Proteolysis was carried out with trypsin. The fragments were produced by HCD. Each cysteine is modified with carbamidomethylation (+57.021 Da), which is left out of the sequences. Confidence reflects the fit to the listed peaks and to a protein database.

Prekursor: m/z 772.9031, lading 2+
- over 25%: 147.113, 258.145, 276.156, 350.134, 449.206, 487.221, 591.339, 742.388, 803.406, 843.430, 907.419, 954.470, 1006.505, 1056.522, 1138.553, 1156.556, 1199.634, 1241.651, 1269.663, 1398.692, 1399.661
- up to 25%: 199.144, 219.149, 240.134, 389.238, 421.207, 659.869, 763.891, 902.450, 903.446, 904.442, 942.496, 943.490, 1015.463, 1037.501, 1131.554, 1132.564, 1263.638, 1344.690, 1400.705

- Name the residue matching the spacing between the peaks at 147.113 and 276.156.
  Subtraction gives 129.043, which matches the residue mass of glutamate (E) (129.043).

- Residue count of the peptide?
  Peptide length = 13 residues.

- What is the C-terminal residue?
  Residue: lysine (K).

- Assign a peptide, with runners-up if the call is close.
  (pyro)-QDIFVRPDTTLEK (prob. 99%)

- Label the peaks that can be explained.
  147.113 -> y1+ | 276.156 -> y2+ | 389.238 -> y3+ | 591.339 -> y5+ | 803.406 -> y7+ | 659.869 -> y11++ | 487.221 -> b4+ | 742.388 -> b6+ | 954.470 -> b8+ | 1156.556 -> b10+ | 1269.663 -> b11+ | 1398.692 -> b12+ | 258.145 -> y2-H2O+ | 942.496 -> y8-NH3+ | 1037.501 -> b9-H2O+ | 1138.553 -> b10-H2O+ | 1241.651 -> a11+ | 763.891 -> prec-H2O++

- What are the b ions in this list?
  b4, b6, b8, b10, b11 and b12.

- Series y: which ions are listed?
  y1, y2, y3, y5, y7 and y11.

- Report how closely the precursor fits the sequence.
  We calculate m/z 772.9014, so the error is +2.2 ppm.

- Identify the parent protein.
  Acetyl-CoA acyltransferase (Bd2070, Q6MLE2, Bdellovibrio bacteriovorus), residues 229 to 241.